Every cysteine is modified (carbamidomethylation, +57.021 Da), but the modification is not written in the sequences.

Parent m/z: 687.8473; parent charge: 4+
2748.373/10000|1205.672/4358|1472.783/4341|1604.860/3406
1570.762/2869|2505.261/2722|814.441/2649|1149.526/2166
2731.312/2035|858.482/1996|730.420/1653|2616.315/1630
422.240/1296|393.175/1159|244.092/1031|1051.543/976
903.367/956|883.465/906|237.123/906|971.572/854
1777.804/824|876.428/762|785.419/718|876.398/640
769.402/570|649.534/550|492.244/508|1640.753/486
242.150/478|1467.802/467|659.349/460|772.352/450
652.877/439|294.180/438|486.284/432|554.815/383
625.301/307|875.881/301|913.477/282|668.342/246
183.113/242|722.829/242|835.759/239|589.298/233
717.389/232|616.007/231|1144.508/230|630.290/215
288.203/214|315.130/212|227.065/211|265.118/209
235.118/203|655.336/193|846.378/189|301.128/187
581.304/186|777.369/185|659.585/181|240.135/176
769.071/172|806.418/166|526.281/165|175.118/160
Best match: DQAEKESDLQHYVPHLQNNTILR
Probability: 99%
PTMs: none; Calculated monoisotopic mass: 2747.3627 Da; From protein: Eukaryotic translation initiation factor 3 subunit A (LOC113057130, A0A6P6L9C3); Observed mass: 2747.360 Da; Order not fixed by the main ion series: D1-Q2, K5-D8, L9-Q10, N18-I21
Explained peaks:
175.118: y(1)
288.203: y(2)
730.420: y(6)
858.482: y(7)
971.572: y(8)
486.284: y(8)^2
554.815: y(9)^2
1205.672: y(10)
652.877: y(11)^2
1467.802: y(12)
1604.860: y(13)
616.007: y(15)^3
769.071: y(19)^3
2505.261: y(21)
835.759: y(21)^3
244.092: b(2)
315.130: b(3)
903.367: b(8)
1144.508: b(10)
772.352: b(13)^2
1640.753: b(14)
1777.804: b(15)
2616.315: y(22)-NH3
227.065: b(2)-NH3
2748.373: parent

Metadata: The material is from Carassius carassius. Enzyme used for proteolysis: trypsin. Instrument: Q Exactive.